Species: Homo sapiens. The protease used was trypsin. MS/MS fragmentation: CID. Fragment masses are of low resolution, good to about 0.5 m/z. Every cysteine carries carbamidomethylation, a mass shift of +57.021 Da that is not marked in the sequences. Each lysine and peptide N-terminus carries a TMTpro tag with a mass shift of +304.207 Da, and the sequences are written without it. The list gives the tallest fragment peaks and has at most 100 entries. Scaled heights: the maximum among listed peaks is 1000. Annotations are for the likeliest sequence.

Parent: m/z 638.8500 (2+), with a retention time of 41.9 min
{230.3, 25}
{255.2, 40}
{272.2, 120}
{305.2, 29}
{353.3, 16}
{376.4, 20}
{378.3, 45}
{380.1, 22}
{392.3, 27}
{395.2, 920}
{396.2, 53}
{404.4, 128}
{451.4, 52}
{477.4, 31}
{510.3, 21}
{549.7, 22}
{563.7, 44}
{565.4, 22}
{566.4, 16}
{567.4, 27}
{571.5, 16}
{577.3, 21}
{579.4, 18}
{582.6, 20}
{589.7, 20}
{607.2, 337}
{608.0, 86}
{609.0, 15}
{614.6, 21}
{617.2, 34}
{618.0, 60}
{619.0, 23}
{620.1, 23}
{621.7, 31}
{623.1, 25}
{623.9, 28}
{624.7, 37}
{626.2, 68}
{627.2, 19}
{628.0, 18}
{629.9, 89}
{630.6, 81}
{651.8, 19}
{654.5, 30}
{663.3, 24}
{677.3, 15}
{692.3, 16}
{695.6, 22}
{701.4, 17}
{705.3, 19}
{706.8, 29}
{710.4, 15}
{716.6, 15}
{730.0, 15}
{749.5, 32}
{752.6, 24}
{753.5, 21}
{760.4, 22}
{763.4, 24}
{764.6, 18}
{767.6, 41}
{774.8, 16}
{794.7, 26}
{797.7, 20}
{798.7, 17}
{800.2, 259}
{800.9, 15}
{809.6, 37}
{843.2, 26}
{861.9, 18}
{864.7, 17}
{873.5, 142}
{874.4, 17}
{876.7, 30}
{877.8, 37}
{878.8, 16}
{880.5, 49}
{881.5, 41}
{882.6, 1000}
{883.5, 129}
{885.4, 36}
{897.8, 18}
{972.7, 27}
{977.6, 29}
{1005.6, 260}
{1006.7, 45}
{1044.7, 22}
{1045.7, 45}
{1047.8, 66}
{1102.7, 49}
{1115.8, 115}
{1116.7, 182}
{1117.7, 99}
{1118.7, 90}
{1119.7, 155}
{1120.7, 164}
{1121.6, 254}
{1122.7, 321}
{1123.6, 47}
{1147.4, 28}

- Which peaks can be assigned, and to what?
  395.2 y3 | 510.3 y4 | 873.5 y7 | 404.4 b1 | 567.4 b2 | 654.5 b3 | 767.6 b4 | 882.6 b5 | 1045.7 b6 | 1102.7 b7 | 378.3 y3-NH3 | 749.5 b4-H2O | 629.9 p-H2O^2 | 396.2 y3 13C | 874.4 y7 13C | 883.5 b5 13C

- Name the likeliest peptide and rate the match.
  * VYSIDYGR (99%)

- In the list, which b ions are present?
  b1, b2, b3, b4, b5, b6 and b7.

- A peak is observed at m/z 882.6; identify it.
  m/z 882.6, ion b5, the first 5 residues (VYSID), charge 1+.

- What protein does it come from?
  Nuclear valosin-containing protein-like (NVL, O15381), residues 42 to 49.